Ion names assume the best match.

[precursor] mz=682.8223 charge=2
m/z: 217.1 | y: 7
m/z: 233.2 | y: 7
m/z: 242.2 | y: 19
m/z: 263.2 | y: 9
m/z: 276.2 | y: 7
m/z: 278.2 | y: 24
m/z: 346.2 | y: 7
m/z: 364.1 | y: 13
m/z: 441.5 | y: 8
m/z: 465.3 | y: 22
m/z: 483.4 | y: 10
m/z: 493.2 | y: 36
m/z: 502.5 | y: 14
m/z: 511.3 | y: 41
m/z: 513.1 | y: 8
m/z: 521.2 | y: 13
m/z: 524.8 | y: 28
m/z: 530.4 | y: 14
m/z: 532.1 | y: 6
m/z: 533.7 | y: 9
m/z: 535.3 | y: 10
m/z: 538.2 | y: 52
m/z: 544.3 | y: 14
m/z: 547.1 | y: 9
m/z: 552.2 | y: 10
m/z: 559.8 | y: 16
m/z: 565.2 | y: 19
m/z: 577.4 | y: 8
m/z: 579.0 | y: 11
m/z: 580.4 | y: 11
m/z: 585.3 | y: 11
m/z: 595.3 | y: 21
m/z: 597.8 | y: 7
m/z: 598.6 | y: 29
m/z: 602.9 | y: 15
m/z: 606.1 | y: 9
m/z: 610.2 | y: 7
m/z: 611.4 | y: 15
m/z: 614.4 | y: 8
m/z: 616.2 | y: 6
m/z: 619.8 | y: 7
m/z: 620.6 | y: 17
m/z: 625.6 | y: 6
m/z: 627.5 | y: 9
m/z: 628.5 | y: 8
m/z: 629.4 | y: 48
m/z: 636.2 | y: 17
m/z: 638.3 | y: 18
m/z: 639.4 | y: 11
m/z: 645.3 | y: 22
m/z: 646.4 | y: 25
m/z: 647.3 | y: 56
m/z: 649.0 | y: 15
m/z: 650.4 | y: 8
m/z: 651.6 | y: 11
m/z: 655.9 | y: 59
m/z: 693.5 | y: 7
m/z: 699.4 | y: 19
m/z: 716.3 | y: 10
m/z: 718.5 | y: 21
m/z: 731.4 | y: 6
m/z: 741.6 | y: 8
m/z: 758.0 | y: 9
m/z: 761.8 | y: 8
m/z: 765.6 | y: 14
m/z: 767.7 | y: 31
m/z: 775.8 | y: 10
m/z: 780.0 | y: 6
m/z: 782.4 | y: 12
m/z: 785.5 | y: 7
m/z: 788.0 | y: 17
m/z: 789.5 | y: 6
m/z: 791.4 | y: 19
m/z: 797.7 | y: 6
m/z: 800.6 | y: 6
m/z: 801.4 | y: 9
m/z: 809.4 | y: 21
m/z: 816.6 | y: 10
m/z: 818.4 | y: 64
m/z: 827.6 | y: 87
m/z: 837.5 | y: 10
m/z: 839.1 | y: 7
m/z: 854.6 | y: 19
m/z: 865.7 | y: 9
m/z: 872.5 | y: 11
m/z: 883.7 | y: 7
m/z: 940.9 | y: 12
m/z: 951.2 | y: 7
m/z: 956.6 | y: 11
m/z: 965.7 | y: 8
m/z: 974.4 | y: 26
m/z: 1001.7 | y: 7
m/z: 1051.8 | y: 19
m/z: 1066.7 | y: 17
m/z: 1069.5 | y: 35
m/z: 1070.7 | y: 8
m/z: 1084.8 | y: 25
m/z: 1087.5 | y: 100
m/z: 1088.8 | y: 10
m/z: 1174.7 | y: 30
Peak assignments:
- y3, 278.2
- y5, 538.2
- y7, 767.7
- y8, 854.6
- y9, 1001.7
- b2, 263.2
- b3, 364.1
- b4, 511.3
- b6, 699.4
- b7, 827.6
- b8, 974.4
- b9, 1087.5
- b10, 1174.7
- b3-H2O, 346.2
- b4-H2O, 493.2
- b5-H2O, 580.4
- b7-H2O, 809.4
- b8-H2O, 956.6
- b9-H2O, 1069.5
- a4, 483.4
- b9-H2O isotope, 1070.7
Best match: FDTFSTQFLSTA
Confidence: firm, 99%
Modified residues: none | Molecular formula: C63H89N13O21 | Explained intensity: 35% | Backbone bonds with an ion: 9 of 11 | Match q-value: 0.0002 | Source protein: Probable coatomer subunit epsilon (sec28, O74767) | Organism: Schizosaccharomyces pombe | Precursor neutral mass: 1363.630 Da

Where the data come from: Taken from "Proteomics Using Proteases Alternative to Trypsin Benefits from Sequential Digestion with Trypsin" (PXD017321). Source organism: Schizosaccharomyces pombe OY26. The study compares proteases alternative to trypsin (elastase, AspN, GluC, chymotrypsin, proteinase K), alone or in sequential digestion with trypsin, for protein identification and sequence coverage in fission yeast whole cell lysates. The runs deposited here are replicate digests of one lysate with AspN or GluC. Recorded for this sample: strain: oy26; material: whole cell lysate; extract: in-gel digest with GluC. The proteins were cleaved with Glu-C. Fragmentation by CID; spectra measured on LTQ Orbitrap Elite. The fragment scans are low resolution (about ±0.5 m/z).